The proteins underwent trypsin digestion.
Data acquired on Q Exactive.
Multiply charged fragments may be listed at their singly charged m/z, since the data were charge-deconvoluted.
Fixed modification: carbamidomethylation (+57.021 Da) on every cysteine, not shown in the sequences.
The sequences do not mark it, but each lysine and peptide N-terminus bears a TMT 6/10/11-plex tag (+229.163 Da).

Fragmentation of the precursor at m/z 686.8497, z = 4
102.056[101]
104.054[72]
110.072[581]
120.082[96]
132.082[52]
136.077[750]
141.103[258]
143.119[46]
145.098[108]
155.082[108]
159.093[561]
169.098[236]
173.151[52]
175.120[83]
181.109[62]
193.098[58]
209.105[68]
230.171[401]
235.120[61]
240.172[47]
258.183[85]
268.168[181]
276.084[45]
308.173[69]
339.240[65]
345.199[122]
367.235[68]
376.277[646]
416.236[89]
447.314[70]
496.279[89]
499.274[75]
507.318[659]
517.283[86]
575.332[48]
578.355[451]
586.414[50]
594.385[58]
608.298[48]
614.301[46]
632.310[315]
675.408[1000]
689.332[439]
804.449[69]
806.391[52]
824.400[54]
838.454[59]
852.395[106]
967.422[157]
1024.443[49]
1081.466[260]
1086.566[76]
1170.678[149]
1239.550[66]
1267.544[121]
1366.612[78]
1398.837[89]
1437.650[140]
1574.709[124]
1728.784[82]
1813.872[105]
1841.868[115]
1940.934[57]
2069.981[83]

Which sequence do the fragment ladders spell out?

With m/z 686.8497 and charge 4+, the precursor has a neutral mass of 2743.370 Da.

In the y series, reading runs from the C-terminus and begins at water plus a proton (19.018):
y1 376.277: +357.259 = K(+229.16)
y2 507.318: +131.041 = M
y3 578.355: +71.037 = A
y4 675.408: +97.053 = P
y5 804.449: +129.041 = E
y? 1170.678: +366.229 = an open gap
MH+ minus the last y ion: 1573.70 = an open gap

b-ion ladder, read starting at the N-terminus, from a single proton (1.007):
b1 345.199: +344.192 = D with the terminal +229.16
b2 416.236: +71.037 = A
b3 517.283: +101.047 = T
b4 632.310: +115.027 = D
b5 689.332: +57.022 = G
b6 852.395: +163.063 = Y
b7 967.422: +115.027 = D
b8 1024.443: +57.021 = G
b9 1081.466: +57.023 = G
b10 1267.544: +186.078 = W
b11 1366.612: +99.068 = V
b12 1437.650: +71.038 = A
b13 1574.709: +137.059 = H
b15 1728.784: +154.075 = possibly G + P (order not shown)
b16 1841.868: +113.084 = L/I
b17 1940.934: +99.066 = V
b18 2069.981: +129.047 = E

Sequence with mass gaps: DATDGYDGGWVAH[gap 154.075]LVEPAMK. Read L as L or I.

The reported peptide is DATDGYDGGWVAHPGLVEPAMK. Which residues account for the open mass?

Gap 154.075 -> PG (154.074)
Calculated mass 2743.368 Da; observed 2743.370 Da.

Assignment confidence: 99%
Identified fragments: immonium E at 102.056, immonium M at 104.054, immonium H at 110.072, immonium Y at 136.077, int. PA-CO at 141.103, int. PG at 155.082, immonium W at 159.093, int. PA at 169.098, int. AH-CO at 181.109, int. AH at 209.105, tag ion at 230.171, int. HP at 235.120, int. PGL at 268.168, int. VAH at 308.173, b1 at 345.199, int. PGLV at 367.235, y1 at 376.277, b2 at 416.236, int. PGLVE at 496.279, b3-H2O at 499.274, y2 at 507.318, b3 at 517.283, y3 at 578.355, b4-H2O at 614.301, b4 at 632.310, y4 at 675.408, b5 at 689.332, y5 at 804.449, a6 at 824.400, b6 at 852.395, b7 at 967.422, b8 at 1024.443, b9 at 1081.466, y9 at 1170.678, a10 at 1239.550, b10 at 1267.544, b11 at 1366.612, b12 at 1437.650, b13 at 1574.709, b15 at 1728.784, a16 at 1813.872, b16 at 1841.868, b17 at 1940.934, b18 at 2069.981